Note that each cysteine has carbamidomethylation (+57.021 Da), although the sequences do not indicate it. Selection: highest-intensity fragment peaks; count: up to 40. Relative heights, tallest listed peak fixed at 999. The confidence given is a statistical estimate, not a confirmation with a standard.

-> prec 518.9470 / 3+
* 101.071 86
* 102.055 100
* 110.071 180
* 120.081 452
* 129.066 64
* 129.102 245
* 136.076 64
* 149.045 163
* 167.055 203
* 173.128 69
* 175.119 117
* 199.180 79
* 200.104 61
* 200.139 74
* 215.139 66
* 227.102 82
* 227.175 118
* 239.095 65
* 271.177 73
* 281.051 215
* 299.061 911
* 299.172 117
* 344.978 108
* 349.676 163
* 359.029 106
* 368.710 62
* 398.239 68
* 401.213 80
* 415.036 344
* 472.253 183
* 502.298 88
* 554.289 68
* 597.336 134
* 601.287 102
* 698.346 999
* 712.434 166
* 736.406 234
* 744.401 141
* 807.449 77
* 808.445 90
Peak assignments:
101.07: a2
102.06: imm(E)
120.08: imm(F)
129.07: b2
175.12: y1
271.18: a4
299.17: b4
349.68: y6^2
398.24: b5
401.21: y3
472.25: y4
597.34: b7
601.29: y5
698.35: y6
744.40: b8
Call: AGGLVAQFLPEAPER
Confidence: 0.99
Molecular formula: C70H111N19O21; Precursor error: -0.7 ppm; Matched intensity: 42%; Bonds covered: 10 of 14; Measured neutral mass: 1553.819 Da; Stretches of unproven order: A1-G2, G3-L4, A6-Q7, P13-E14
Further peaks fit a co-eluting peptide: AKQEPLTVFHSALENIAPHVEVR (5+, m/z 517.88): b2 200.14, y4 502.30, b5 554.29, y6 736.41, y7 807.45

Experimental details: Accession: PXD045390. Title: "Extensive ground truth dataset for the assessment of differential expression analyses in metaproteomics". Peptides were generated by digestion with trypsin. Spectra were acquired by HCD fragmentation; the instrument was Orbitrap Exploris 480.